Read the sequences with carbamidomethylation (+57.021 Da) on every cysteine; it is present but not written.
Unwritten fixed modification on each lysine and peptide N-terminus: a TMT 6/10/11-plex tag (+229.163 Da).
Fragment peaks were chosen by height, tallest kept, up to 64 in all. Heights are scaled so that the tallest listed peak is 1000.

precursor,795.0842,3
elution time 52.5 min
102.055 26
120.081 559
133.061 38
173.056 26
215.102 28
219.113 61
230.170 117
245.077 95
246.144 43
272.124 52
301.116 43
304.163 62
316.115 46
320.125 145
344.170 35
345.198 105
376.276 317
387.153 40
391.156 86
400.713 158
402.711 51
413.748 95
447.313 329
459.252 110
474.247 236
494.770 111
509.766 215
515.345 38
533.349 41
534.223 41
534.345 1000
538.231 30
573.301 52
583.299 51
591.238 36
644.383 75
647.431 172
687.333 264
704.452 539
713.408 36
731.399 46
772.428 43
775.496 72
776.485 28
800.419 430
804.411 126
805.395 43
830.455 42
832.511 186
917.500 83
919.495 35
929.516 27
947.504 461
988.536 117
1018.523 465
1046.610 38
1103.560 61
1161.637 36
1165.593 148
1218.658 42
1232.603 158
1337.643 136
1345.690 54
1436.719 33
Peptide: DPMNLFAFGDVDGAGISAK - very strong, 99%
PTMs: only the fixed ones
Backbone bonds with an ion: 15 of 18
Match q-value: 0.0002
Protein: NHL repeat containing 2 (Nhlrc2, A0ABK0M4I3)
Protein positions: 455-473
Taxon: Rattus norvegicus
Measured neutral mass: 2382.231 Da
Matched peaks: y1 at 376.276, y2 at 447.313, y3 at 534.345, y4 at 647.431, y5 at 704.452, y6 at 775.496, y7 at 832.511, y9 at 1046.610, y10 at 1161.637, y11 at 1218.658, b1 at 345.198, b4 at 687.333, b5 at 800.419, b7 at 1018.523, b8 at 1165.593, b10 at 1337.643, b11 at 1436.719, y8-H2O at 929.516, a5 at 772.428, internal GD at 173.056, internal DV at 215.102, internal FA at 219.113, internal GDV at 272.124, internal DGAG at 301.116, internal FGD at 320.125, internal GDVD at 387.153, Imm-F at 120.081, whole tag at 230.170

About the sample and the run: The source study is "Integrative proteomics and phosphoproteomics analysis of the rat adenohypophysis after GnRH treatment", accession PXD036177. The sample material stems from Rattus norvegicus. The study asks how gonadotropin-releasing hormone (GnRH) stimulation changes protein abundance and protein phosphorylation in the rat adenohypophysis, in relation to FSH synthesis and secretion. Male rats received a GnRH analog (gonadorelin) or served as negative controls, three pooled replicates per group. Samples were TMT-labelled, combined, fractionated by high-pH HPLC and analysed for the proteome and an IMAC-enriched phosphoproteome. Experimental condition: material: adenohypophysis; multiplexed conditions: negative control and GnRH (gonadorelin) treated. Proteins were digested with trypsin. The instrument was Q Exactive HF, and the fragmentation method was HCD.